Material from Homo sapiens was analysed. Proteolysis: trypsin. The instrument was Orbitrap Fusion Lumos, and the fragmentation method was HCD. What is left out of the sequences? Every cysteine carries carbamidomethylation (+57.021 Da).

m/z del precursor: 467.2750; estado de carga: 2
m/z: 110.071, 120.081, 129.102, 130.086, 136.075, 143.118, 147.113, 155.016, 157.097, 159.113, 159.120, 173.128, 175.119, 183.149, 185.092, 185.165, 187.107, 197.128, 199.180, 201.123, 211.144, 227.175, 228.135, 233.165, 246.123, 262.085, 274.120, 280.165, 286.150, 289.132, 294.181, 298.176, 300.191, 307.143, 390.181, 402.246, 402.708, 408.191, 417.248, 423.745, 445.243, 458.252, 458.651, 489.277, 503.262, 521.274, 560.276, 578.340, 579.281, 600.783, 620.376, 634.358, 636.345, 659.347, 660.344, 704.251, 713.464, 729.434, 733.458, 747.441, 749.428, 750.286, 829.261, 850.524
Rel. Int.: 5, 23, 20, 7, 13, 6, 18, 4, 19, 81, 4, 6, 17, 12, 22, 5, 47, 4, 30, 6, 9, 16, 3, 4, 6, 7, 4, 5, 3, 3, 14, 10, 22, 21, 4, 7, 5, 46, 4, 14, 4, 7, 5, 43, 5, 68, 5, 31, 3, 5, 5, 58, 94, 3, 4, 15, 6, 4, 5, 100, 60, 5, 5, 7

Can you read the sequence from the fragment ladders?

The 2+ precursor at m/z 467.2750 corresponds to a neutral mass of 932.535 Da.

y ions read from the C-terminal end; the starting point is water plus a proton (19.018):
y1 147.113: +128.095 = K
y2 307.143: +160.030 = C(+57.02)
y3 408.191: +101.048 = T
y4 521.274: +113.083 = L/I
y5 634.358: +113.084 = L/I
y6 747.441: +113.083 = L/I
Delta (MH+ - last y): 186.10 = a gap that could be S + V

Stepping through the b ions from the N-terminus, beginning from a proton (1.007):
b2 187.107: +186.100 = a gap that could be S + V
b3 300.191: +113.084 = L/I

What the steps support is [gap 186.100]LLLTCK; they leave the rest open. Mass does not tell L from I, so L stands for either.

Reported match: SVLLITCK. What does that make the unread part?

186.100 Da is SV, whose residues add up to 186.100.
The whole peptide comes to 932.536 Da, against 932.535 measured.

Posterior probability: 0.99
Peak assignments: 147.113 = y1+ +K; 307.143 = y2+ +C; 408.191 = y3+ +T; 521.274 = y4+ +I; 634.358 = y5+ +L; 747.441 = y6+ +L; 187.107 = b2+ +SV; 300.191 = b3+ +L; 129.102 = y1-H2O+; 130.086 = y1-NH3+; 289.132 = y2-H2O+; 390.181 = y3-H2O+; 503.262 = y4-H2O+; 729.434 = y6-H2O+; 159.113 = a2+; 199.180 = internal-LL-CO; 227.175 = internal-LL; 262.085 = internal-TC
Probably mixed in: SPLFSVQR, charge 2, m/z 467.26; its peaks: 175.119 = y1+; 185.092 = b2+; 298.176 = b3+; 402.246 = y3+; 445.243 = b4+; 489.277 = y4+; 636.345 = y5+; 749.428 = y6+